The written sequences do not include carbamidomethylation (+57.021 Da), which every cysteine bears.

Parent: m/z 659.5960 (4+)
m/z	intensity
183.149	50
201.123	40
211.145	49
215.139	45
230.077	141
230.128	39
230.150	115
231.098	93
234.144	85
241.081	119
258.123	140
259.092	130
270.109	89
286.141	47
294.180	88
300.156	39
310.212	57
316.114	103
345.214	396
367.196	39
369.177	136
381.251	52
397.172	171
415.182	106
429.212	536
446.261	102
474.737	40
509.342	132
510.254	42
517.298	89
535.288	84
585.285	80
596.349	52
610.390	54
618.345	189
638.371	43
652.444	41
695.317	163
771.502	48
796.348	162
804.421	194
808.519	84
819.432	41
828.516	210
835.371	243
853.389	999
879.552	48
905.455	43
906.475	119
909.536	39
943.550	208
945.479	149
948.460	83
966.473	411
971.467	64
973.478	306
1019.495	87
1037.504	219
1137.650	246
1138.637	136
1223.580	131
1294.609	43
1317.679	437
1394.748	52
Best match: AGYRHLDLAKIYQNQPEVAEGIK with a sodium ion in place of a proton (+21.982 Da) (unlocalised)
Certainty: tentative
Assigned peaks: y4+ = 446.261 | b8++ = 474.737 | b9++ = 510.254 | y5+ = 517.298 | b5+ = 585.285 | b7+ = 835.371 | b8+ = 948.460 | b9+ = 1019.495

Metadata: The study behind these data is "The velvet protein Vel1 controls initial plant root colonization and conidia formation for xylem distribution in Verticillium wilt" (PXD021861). Derived from Verticillium dahliae JR2. Sample details: strain: JR2; material: mycelium; medium: potato dextrose medium; time: 72 h growth; extract: GFP-Trap affinity pull-down. Enzyme: trypsin. Instrument used: Q Exactive HF. The peak lists were processed by MaxQuant, which moves fragments of known charge to their 1+ m/z.